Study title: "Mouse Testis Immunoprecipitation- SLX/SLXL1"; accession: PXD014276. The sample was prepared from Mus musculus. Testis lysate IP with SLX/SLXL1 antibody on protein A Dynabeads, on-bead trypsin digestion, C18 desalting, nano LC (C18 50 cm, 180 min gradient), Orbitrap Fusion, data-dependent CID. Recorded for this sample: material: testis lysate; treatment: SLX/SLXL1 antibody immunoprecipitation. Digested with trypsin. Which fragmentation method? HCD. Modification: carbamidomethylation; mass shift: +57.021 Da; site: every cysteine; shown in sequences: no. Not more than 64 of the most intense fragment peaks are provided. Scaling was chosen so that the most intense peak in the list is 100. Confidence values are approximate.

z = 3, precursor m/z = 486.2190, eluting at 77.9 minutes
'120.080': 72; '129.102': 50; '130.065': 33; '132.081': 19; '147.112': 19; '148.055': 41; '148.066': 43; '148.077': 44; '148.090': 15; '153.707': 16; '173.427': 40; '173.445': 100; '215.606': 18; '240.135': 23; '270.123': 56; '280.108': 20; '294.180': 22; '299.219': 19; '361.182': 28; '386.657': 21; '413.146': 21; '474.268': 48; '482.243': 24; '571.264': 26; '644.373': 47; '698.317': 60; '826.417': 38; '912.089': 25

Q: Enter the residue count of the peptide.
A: Peptide length = 12 residues.

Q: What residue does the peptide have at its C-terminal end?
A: Lysine [K].

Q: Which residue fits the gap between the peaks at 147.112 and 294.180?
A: The interval measures 147.068 and matches phenylalanine (F), residue mass 147.068.

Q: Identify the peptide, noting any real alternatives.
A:
- EWDAEKTDGMFK, 0.99

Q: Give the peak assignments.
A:
| m/z | ion |
|---|---|
| 147.112 | y_1 +K |
| 294.180 | y_2 +F |
| 482.243 | y_4 +GM |
| 698.317 | y_6 +TD |
| 826.417 | y_7 +K |
| 571.264 | y_10(2+) +DAE |
| 129.102 | y_1-H2O |
| 413.146 | b_3-H2O |
| 120.080 | F immonium |

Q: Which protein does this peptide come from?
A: Coiled-coil domain-containing protein 9 (Ccdc9, Q8VC31), residues 290 to 301.